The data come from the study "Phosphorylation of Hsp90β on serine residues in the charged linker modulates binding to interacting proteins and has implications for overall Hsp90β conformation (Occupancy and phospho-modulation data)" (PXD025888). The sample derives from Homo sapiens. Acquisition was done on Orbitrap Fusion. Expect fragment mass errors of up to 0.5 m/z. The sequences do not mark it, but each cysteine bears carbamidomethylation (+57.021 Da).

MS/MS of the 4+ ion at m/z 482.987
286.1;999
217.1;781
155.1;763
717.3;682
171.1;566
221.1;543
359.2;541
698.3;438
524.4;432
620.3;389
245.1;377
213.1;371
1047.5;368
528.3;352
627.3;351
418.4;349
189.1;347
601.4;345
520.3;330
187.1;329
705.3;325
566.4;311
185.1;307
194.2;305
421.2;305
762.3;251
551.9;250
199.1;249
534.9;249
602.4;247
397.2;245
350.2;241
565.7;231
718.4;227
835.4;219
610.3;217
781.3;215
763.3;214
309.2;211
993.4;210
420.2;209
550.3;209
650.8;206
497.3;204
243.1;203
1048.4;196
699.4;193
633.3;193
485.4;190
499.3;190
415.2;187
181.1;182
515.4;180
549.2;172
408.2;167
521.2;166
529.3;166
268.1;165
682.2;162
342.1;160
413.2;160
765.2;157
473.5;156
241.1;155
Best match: TDEEGK[Label:13C(6)15N(2)]DVPDHAVLEMK[Label:13C(6)15N(2)]
P(correct): 0.99
Elemental formula: C68[13C]12H129N17[15N]4O31S
Calculated mass: 1927.9168 Da
Explained intensity: 40%
Protein's organism: Homo sapiens
Observed mass: 1927.919 Da
Residues the ladder does not order: T1-D2, E3-K6, D7-V8, P9-D10
Peak assignments:
286.1;999 "y(2)"
217.1;781 "b(2)"
155.1;763 "y(1)"
717.3;682 "unassigned"
171.1;566 "unassigned"
221.1;543 "unassigned"
359.2;541 "unassigned"
698.3;438 "y(6)"
524.4;432 "y(9)++"
620.3;389 "unassigned"
245.1;377 "unassigned"
213.1;371 "unassigned"
1047.5;368 "y(9)"
528.3;352 "y(4)"
627.3;351 "y(5)"
418.4;349 "y(7)++"
189.1;347 "a(2)"
601.4;345 "unassigned"
520.3;330 "unassigned"
187.1;329 "unassigned"
705.3;325 "unassigned"
566.4;311 "unassigned"
185.1;307 "unassigned"
194.2;305 "unassigned"
421.2;305 "y(11)+++"
762.3;251 "unassigned"
551.9;250 "unassigned"
199.1;249 "b(2)-H2O"
534.9;249 "unassigned"
602.4;247 "unassigned"
397.2;245 "y(3)-H2O"
350.2;241 "y(9)+++ or y(6)++"
565.7;231 "unassigned"
718.4;227 "unassigned"
835.4;219 "y(7)"
610.3;217 "y(5)-NH3 or y(16)+++"
781.3;215 "unassigned"
763.3;214 "unassigned"
309.2;211 "unassigned"
993.4;210 "unassigned"
420.2;209 "unassigned"
550.3;209 "unassigned"
650.8;206 "unassigned"
497.3;204 "unassigned"
243.1;203 "unassigned"
1048.4;196 "y(9) iso1"
699.4;193 "unassigned"
633.3;193 "unassigned"
485.4;190 "unassigned"
499.3;190 "unassigned"
415.2;187 "y(3)"
181.1;182 "unassigned"
515.4;180 "y(9)-H2O++"
549.2;172 "unassigned"
408.2;167 "unassigned"
521.2;166 "unassigned"
529.3;166 "y(4) iso1"
268.1;165 "unassigned"
682.2;162 "unassigned"
342.1;160 "unassigned"
413.2;160 "unassigned"
765.2;157 "b(7)-H2O"
473.5;156 "unassigned"
241.1;155 "unassigned"